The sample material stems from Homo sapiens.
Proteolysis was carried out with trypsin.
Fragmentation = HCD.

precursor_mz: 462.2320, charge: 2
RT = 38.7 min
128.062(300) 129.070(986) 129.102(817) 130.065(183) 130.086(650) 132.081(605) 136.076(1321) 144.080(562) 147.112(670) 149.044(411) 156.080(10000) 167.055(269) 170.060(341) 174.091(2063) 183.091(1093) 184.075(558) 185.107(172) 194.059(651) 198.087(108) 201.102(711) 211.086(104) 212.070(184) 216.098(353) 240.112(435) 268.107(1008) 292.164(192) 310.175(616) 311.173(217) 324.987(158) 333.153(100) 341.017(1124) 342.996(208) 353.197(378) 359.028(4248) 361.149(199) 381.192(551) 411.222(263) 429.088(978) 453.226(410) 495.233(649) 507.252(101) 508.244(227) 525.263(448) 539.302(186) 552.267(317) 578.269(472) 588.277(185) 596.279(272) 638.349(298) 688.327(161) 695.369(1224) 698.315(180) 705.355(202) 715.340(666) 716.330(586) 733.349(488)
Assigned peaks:
147.112: y_1
310.175: y_2
411.222: y_3
525.263: y_4
638.349: y_5
695.369: y_6
129.102: y_1-H2O
130.086: y_1-NH3
292.164: y_2-H2O
507.252: y_4-H2O
508.244: y_4-NH3
268.107: b_2-H2O
381.192: b_3-H2O
495.233: b_4-H2O
596.279: b_5-H2O
201.102: a_1
453.226: precursor-H2O(2+)
136.076: imm. Y
ID: [Acetyl]-WGINTYK
Confidence: near certain
Competing matches: nothing close
Modifications: acetylation on the N-terminus
Precursor error: -5.9 ppm
Backbone bonds with an ion: 6 of 6
Organism: Homo sapiens
Precursor neutral mass: 922.449 Da